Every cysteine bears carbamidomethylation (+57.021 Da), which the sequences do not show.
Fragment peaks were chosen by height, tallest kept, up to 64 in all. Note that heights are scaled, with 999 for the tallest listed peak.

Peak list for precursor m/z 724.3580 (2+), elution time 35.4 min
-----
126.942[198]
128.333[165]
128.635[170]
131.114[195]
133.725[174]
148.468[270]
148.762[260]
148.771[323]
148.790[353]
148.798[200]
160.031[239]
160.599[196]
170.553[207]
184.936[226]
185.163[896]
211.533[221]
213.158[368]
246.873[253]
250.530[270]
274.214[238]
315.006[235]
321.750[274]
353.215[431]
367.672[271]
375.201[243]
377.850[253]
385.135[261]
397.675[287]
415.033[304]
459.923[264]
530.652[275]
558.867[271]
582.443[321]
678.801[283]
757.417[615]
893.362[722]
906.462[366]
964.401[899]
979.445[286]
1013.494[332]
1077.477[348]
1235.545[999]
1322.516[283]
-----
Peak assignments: 893.362 [y8]; 964.401 [y9]; 1077.477 [y10]; 1235.545 [y12]; 213.158 [b2]; 353.215 [b4-H2O]; 185.163 [a2]
Rank 1: VISALAEM(+15.99)DSGPNK [very likely]
Chemical formula: C60H102N16O23S | Calculated monoisotopic mass: 1446.7024 Da | Explained intensity: 33% | Backbone bonds with an ion: 4 of 13 | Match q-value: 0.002 | Protein match: Kinesin-like protein KIF1A (KIF1A, Q12756) | Residues: 281-294 | Protein's organism: Homo sapiens | Precursor neutral mass: 1446.701 Da | Order not fixed by the main ion series: V1-I2, S3-A4, E7-K14

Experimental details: Organism of origin: Homo sapiens. Exploratory study of the proteome of neuromelanin granules and the surrounding substantia nigra tissue, isolated by laser microdissection from post-mortem brains of dementia with Lewy bodies cases and healthy controls. Global label-free data-dependent proteomics was validated by targeted parallel reaction monitoring. Digestion was done with trypsin. Spectra from Orbitrap Fusion Lumos, fragmentation method HCD.